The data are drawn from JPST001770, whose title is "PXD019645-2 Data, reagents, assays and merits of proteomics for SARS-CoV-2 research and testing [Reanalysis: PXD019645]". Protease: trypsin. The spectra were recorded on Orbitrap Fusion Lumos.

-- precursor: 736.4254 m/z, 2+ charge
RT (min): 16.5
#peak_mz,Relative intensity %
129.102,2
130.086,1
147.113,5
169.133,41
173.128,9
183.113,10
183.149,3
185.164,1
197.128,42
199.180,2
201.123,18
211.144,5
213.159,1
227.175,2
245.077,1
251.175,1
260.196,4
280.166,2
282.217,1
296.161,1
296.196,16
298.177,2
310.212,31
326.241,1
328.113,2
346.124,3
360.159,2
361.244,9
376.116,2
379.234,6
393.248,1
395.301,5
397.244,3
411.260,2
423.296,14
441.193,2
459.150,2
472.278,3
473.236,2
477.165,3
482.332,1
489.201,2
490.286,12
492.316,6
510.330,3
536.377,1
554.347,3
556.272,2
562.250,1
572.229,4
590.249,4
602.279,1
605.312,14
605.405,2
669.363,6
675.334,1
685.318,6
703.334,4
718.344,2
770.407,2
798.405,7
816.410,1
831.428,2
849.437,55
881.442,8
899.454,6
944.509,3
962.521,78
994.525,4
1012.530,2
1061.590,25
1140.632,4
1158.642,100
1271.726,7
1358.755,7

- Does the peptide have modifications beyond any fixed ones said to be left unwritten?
  Negative.

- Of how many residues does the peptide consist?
  It contains 13 residues.

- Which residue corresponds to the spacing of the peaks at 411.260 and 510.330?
  It works out to 99.070, which fits valine (V) (residue mass 99.068).

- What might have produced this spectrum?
  1. ISLPVILMDETLK (almost certain, 99%)

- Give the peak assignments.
  y1-H2O = 129.102 | y1-NH3 = 130.086 | y1 = 147.113 | int(PV-CO) = 169.133 | a2 = 173.128 | b2-H2O = 183.113 | int(LP-CO) = 183.149 | int(VI-CO) = 185.164 | int(PV) = 197.128 | int(IL-CO) = 199.180 | b2 = 201.123 | int(LP) = 211.144 | int(VI) = 213.159 | int(IL) = 227.175 | int(DE) = 245.077 | y2 = 260.196 | int(SLP-H2O) = 280.166 | b3-H2O = 296.196 | int(SLP) = 298.177 | int(LPV) = 310.212 | int(VIL) = 326.241 | int(DET-H2O) = 328.113 | int(DET) = 346.124 | int(LMD) = 360.159 | y3 = 361.244 | int(MDE) = 376.116 | b4-H2O = 393.248 | int(SLPV) = 397.244 | b4 = 411.260 | int(LPVI) = 423.296 | y4-H2O = 472.278 | int(MDET) = 477.165 | a5 = 482.332 | int(LMDE) = 489.201 | y4 = 490.286 | b5-H2O = 492.316 | b5 = 510.330 | y5 = 605.312 | b6-H2O = 605.405 | int(PVILMD) = 669.363 | y6-H2O = 718.344 | y7-H2O = 831.428 | y7 = 849.437 | y8-H2O = 944.509 | y8 = 962.521 | y9 = 1061.590 | y10-H2O = 1140.632 | y10 = 1158.642 | y11 = 1271.726 | y12 = 1358.755

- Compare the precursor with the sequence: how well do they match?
  Theoretical m/z = 736.4257, thus error = -0.3 ppm.

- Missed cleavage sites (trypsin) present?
  No.

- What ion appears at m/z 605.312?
  m/z 605.312 is labelled y5, which refers to the last 5 residues (DETLK), charge 1+.

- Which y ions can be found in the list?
  y1, y2, y3, y4, y5, y7, y8, y9, y10, y11 and y12.